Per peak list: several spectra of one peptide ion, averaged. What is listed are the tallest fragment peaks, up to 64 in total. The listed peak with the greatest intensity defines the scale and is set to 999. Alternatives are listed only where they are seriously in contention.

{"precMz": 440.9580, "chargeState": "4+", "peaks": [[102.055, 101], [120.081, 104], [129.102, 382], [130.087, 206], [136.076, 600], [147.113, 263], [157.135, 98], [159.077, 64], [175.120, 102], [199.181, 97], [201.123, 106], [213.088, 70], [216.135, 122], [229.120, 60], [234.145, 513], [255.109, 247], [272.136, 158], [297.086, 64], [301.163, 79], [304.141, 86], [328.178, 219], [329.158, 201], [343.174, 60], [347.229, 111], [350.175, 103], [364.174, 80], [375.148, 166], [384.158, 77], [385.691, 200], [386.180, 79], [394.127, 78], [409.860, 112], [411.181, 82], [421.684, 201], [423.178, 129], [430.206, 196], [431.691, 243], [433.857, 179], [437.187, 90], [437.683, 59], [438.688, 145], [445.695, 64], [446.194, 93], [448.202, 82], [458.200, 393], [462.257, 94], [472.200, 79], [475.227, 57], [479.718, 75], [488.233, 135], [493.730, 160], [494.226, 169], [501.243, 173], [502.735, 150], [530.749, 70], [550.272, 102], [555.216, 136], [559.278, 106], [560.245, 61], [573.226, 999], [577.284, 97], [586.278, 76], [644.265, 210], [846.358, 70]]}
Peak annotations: [(147.113, "y1"), (234.145, "y2"), (347.229, "y3"), (462.257, "y4"), (446.194, "y7^2+"), (502.735, "y8^2+"), (559.278, "y9^2+"), (272.136, "b2"), (329.158, "b3"), (458.200, "b4"), (573.226, "b5"), (644.265, "b6"), (129.102, "y1-18"), (130.087, "y1-17"), (216.135, "y2-18"), (437.187, "y7-18^2+"), (437.683, "y7-17^2+"), (493.730, "y8-18^2+"), (494.226, "y8-17^2+"), (550.272, "y9-18^2+"), (255.109, "b2-17"), (555.216, "b5-18"), (301.163, "a3"), (430.206, "a4"), (201.123, "internal LS"), (229.120, "internal DL"), (343.174, "internal RGE"), (102.055, "E immonium"), (136.076, "Y immonium")]
Putative peptide: DRGEDALIIYDDLSK plus a potassium ion in place of a proton (+37.956 Da), site not determined - almost certain, 99%
From protein: ATP synthase subunit alpha (atpA, P0ABB0)
Protein positions: 251-265
Organism: Escherichia coli

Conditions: The origin of the sample is Escherichia coli. Acquired with HCD fragmentation.